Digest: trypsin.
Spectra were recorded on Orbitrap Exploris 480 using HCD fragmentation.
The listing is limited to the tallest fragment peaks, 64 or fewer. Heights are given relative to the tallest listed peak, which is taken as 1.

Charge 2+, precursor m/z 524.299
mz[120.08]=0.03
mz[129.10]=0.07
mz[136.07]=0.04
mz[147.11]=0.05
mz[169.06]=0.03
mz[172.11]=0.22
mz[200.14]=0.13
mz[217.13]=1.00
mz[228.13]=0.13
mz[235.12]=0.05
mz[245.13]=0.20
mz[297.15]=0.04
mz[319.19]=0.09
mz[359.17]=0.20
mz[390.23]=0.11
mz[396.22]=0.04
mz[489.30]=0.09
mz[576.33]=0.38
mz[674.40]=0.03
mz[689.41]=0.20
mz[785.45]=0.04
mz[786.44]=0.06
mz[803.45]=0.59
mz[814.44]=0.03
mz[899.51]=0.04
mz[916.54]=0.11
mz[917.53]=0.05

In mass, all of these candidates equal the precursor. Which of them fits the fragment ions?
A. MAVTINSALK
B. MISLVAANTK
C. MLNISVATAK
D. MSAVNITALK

Candidate C: MLNISVATAK.

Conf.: 99%
Marked peaks: y1 147.11, y3 319.19, y4 390.23, y5 489.30, y6 576.33, y7 689.41, y8 803.45, y9 916.54, b2 245.13, b3 359.17, y1-H2O 129.10, y2-H2O 200.14, y9-NH3 899.51, a2 217.13, int. LN 228.13